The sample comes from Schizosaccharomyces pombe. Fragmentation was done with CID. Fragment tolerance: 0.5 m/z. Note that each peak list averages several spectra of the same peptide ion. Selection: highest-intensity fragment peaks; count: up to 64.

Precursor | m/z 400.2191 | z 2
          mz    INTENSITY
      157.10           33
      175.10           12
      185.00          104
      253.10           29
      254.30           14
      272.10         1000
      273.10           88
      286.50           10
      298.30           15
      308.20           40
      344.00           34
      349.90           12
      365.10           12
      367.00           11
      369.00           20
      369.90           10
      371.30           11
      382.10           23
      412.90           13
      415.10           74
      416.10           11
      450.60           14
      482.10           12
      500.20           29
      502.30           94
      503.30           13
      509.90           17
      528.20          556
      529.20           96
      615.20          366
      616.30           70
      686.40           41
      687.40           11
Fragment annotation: b2 = 185.00; y2 = 272.10; y5(2+) = 308.20; y3-H2O = 369.00; a5 = 500.20; y4 = 502.30; y4 M+1 = 503.30; b5 = 528.20; b5 M+1 = 529.20; y5 = 615.20; y5 M+1 = 616.30; y6 = 686.40; y6 M+1 = 687.40
Best match: IAIDDPR, 0.99
Modified residues: none; Protein match: 5'-3' exoribonuclease 1 (exo2, P40383); Protein positions: 881-887